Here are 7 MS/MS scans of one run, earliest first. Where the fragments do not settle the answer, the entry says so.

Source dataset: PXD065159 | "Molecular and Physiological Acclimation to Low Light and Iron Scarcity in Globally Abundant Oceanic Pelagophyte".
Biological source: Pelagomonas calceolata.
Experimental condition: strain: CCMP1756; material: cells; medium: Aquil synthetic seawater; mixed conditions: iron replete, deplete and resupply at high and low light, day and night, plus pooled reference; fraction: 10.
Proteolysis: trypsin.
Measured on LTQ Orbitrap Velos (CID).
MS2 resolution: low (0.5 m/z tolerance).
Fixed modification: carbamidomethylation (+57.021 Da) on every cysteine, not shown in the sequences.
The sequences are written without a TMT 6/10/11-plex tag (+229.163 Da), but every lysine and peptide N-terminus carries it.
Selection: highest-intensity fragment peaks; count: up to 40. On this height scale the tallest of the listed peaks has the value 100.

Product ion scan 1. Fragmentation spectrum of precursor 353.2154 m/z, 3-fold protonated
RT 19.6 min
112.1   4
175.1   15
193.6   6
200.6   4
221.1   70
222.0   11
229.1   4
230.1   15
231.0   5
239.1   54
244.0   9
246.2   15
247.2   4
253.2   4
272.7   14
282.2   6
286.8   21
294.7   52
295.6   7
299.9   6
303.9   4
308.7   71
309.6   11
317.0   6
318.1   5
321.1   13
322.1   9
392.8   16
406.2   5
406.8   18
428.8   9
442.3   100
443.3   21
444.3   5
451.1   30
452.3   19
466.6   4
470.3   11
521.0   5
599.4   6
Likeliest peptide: RTEPVAR
Match probability: 0.80
Explained peaks:
mz,ion
175.1,y1+
229.1,y2-NH3+
246.2,y2+
308.7,b3++
406.8,b5++
442.3,y4+ or b6++
470.3,b2-NH3+
599.4,b3-NH3+

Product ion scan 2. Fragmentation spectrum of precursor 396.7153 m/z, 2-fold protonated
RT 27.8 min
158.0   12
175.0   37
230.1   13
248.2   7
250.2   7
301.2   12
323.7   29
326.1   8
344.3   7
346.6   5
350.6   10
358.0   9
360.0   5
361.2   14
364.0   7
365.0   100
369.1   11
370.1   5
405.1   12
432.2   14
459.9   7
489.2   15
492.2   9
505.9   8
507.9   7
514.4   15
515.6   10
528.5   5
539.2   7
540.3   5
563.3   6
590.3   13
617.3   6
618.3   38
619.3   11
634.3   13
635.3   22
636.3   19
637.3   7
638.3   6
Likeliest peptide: no peptide assigned

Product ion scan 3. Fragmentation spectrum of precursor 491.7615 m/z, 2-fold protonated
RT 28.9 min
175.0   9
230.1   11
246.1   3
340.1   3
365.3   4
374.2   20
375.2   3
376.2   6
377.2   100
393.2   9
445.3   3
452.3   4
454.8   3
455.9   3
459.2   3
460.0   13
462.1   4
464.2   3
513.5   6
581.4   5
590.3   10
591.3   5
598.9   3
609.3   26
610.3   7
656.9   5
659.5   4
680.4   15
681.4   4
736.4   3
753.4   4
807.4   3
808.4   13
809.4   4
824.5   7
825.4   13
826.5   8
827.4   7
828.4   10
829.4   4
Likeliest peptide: no reliable match

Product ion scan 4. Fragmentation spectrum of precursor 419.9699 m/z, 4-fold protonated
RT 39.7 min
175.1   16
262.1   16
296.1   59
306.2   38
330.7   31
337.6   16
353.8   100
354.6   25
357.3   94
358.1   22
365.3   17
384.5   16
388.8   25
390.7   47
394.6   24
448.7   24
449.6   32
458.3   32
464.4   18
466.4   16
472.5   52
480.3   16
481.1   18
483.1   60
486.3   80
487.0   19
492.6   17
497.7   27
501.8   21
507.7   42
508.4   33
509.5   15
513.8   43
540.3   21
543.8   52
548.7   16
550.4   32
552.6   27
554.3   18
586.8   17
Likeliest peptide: LRVDEEDREMR
Match probability: 0.70
Explained peaks:
mz,ion
175.1,y1+
306.2,y2+
353.8,y5++
357.3,b4++
483.1,y7++
486.3,b6++
540.3,y8++
543.8,b7++

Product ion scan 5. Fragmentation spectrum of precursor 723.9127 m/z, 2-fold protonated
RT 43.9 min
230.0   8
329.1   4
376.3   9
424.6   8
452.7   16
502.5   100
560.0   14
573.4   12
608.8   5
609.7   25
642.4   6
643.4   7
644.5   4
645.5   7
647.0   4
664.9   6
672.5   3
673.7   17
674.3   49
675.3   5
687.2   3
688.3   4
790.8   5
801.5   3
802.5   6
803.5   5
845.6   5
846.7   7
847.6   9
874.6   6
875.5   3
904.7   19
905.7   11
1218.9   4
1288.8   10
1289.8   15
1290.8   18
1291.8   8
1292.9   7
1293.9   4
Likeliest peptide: unassigned

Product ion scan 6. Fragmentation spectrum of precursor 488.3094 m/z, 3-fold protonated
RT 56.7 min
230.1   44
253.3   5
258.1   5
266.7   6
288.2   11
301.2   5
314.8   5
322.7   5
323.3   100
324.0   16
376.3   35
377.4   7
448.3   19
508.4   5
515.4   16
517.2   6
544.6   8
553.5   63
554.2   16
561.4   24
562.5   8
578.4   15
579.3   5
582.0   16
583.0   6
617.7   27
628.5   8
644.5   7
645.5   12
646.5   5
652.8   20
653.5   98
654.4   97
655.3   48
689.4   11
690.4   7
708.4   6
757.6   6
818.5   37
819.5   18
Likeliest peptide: AFLQELRK
Match probability: 0.98
Calculated monoisotopic mass: 1461.9073 Da
Precursor mass error: -0.7 ppm
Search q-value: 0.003
Residues the ladder does not order: none
Explained peaks:
mz,ion
266.7,y2++
301.2,b1+
323.3,y3++
376.3,y1+
377.4,y1+ isotope
448.3,b2+
508.4,y6++
515.4,y2-NH3+
544.6,b7++
561.4,b3+
562.5,b3+ isotope
582.0,y7++
628.5,y3-NH3+
645.5,y3+
646.5,y3+ isotope
689.4,b4+
757.6,y4-NH3+
818.5,b5+
819.5,b5+ isotope

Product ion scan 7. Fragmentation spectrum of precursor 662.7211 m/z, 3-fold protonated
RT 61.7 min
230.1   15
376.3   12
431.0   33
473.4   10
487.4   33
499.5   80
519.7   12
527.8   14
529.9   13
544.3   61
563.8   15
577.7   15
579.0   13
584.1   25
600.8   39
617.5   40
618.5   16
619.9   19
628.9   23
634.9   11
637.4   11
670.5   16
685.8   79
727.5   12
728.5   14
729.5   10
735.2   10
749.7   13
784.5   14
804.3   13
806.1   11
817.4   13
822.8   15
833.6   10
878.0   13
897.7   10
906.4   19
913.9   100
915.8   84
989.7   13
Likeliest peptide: no peptide assigned